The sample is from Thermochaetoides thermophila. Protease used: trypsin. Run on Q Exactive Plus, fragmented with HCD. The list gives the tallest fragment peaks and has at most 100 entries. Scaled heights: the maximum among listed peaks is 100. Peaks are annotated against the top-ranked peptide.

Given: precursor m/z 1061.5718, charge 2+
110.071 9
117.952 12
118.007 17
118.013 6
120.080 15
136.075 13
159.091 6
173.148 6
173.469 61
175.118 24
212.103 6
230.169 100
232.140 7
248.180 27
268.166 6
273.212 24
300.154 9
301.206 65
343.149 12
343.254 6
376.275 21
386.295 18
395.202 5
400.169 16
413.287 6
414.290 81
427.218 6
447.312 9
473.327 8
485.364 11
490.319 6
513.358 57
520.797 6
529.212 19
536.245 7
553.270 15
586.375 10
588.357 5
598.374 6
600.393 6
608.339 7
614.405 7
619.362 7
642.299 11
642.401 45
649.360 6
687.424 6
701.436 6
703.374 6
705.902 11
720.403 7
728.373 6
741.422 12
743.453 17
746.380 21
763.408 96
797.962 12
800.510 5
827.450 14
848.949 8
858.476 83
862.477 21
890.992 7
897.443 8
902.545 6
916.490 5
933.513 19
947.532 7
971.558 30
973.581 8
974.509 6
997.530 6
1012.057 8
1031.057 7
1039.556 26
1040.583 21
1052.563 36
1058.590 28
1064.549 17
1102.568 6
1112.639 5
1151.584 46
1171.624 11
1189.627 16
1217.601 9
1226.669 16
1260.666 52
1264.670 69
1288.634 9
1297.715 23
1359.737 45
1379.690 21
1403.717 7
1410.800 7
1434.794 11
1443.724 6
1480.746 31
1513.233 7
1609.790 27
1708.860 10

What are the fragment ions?
175.118 y(1) +R, 232.140 y(2) +G, 395.202 y(3) +Y, 553.270 y(5) +GT, 763.408 y(7) +PL, 862.477 y(8) +V, 933.513 y(9) +A, 1064.549 y(10) +M, 1151.584 y(11) +S, 1264.670 y(12) +I, 1379.690 y(13) +D, 1480.746 y(14) +T, 1609.790 y(15) +E, 1708.860 y(16) +V, 301.206 b(1) +(tmt)-A, 414.290 b(2) +L, 513.358 b(3) +V, 642.401 b(4) +E, 743.453 b(5) +T, 858.476 b(6) +D, 971.558 b(7) +I, 1058.590 b(8) +S, 1189.627 b(9) +M, 1260.666 b(10) +A, 1359.737 b(11) +V, 536.245 y(5)-NH3, 746.380 y(7)-NH3, 916.490 y(9)-NH3, 1040.583 b(8)-H2O, 1171.624 b(9)-H2O, 273.212 a(1), 386.295 a(2), 485.364 a(3), 614.405 a(4), 1052.563 precursor-H2O++, 268.166 internal-AVP, 136.075 imm Y, 230.169 whole tag

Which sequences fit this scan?
(tmt)-ALVETDISMAVPLGTYGR
How sure: confident